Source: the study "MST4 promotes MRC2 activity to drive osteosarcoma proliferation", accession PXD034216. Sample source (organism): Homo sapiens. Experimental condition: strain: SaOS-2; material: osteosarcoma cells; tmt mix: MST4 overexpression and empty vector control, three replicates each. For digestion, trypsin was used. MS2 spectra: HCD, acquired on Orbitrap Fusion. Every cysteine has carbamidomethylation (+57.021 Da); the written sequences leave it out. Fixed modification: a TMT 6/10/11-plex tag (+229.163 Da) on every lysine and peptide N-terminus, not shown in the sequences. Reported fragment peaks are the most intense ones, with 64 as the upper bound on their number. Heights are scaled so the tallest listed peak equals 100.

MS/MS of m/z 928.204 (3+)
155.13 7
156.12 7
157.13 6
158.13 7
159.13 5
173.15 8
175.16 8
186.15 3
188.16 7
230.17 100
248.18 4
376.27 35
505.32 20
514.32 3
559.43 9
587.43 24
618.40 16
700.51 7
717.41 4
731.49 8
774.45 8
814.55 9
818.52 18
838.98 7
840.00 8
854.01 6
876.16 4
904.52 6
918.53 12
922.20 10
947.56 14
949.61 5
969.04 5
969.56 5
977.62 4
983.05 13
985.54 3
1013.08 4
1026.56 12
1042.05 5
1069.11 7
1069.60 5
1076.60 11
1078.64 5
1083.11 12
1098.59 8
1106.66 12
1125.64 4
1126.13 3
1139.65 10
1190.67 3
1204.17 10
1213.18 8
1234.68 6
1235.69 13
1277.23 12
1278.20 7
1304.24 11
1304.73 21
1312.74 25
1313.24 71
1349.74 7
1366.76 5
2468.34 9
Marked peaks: 376.27: y1, 505.32: y2, 618.40: y3, 731.49: y4, 818.52: y5, 947.56: y6, 1076.60: y7, 774.45: y9^2, 838.98: y10^2, 1042.05: y13^2, 1098.59: y14^2, 587.43: b1, 700.51: b2, 814.55: b3, 977.62: b4, 1106.66: b5, 1235.69: b6, 1349.74: b7, 854.01: b8^2, 918.53: b9^2, 983.05: b10^2, 1026.56: b11^2, 1083.11: b12^2, 1139.65: b13^2, 1204.17: b14^2, 559.43: a1, 922.20: p-H2O^3, 230.17: intact tag
Top hit: KLNYEENKEESLLEK - high, 99%
Modifications: only the fixed ones
Elemental formula: C113[13C]16H212N24[15N]4O38
Theoretical neutral mass: 2781.5936 Da
Explained intensity: 58%
Bonds covered: 14 of 14
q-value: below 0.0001
Protein match: Structural maintenance of chromosomes protein 2 (SMC2, O95347)
Protein positions: 467-481
Measured neutral mass: 2781.590 Da